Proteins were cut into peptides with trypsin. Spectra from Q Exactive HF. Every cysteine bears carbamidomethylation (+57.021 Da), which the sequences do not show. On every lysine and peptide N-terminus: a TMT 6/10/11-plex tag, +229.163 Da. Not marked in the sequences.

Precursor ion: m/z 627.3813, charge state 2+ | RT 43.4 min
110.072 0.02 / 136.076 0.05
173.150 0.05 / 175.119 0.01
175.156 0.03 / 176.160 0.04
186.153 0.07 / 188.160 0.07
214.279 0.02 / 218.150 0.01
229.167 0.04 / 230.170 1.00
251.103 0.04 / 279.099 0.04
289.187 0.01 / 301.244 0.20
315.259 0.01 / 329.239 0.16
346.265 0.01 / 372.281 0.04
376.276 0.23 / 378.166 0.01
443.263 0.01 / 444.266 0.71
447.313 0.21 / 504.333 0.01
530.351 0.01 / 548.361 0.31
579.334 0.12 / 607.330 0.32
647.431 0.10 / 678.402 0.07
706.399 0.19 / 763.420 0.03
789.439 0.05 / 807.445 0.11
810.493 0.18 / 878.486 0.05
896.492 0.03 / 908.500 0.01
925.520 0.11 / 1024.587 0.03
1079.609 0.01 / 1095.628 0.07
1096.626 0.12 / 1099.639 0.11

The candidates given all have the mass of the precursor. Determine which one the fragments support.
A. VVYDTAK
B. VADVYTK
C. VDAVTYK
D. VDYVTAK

Answer: D

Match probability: 99%
Peak assignments: 376.28 y1+; 447.31 y2+; 548.36 y3+; 647.43 y4+; 810.49 y5+; 925.52 y6+; 329.24 b1+; 444.27 b2+; 607.33 b3+; 706.40 b4+; 807.45 b5+; 878.49 b6+; 530.35 y3-H2O+; 908.50 y6-NH3+; 789.44 b5-H2O+; 301.24 a1+; 579.33 a3+; 678.40 a4+; 251.10 internal DY-CO; 279.10 internal DY; 378.17 internal DYV; 136.08 imm. Y; 230.17 cleaved tag